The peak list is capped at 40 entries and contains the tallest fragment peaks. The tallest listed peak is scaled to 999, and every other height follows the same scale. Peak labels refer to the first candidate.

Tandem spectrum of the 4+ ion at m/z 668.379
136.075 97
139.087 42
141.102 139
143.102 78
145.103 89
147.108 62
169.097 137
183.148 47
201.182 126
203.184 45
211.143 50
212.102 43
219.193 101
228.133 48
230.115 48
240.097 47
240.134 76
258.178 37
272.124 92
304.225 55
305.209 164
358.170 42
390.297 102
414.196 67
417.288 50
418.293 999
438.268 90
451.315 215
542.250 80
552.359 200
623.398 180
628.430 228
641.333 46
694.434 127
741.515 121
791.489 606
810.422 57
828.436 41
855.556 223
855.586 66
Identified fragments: y1 451.315; y2 552.359; y3 623.398; y4 694.434; y5 791.489; b1 418.293; b3 628.430; b4 741.515; b5 855.556; a1 390.297; internal PA-CO 141.102; internal PA 169.097; internal PI-CO 183.148; internal PI 211.143; internal NP 212.102; internal IN 228.133; internal PAA 240.134; internal VGD 272.124; internal TQQ 358.170; internal PSTQ 414.196; internal PIIN 438.268; internal PSTQQ 542.250; cleaved tag 305.209
First choice: [iTRAQ8plex]-IPIINPSTQQVVGDIPAATK[iTRAQ8plex]
Chance of being right: 90%
Modifications: an iTRAQ 8-plex tag on the N-terminus and an iTRAQ 8-plex tag on K20 | Intensity explained: 79% | Bond coverage: 9 of 19

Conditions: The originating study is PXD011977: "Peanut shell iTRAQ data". Source species: Arachis hypogaea. Recorded for this sample: run type: fraction series; material: shell; extract: high-pH reversed-phase peptide fraction; itraq channels: mixed treatment conditions. Digested with trypsin. Instrument | TripleTOF 5600.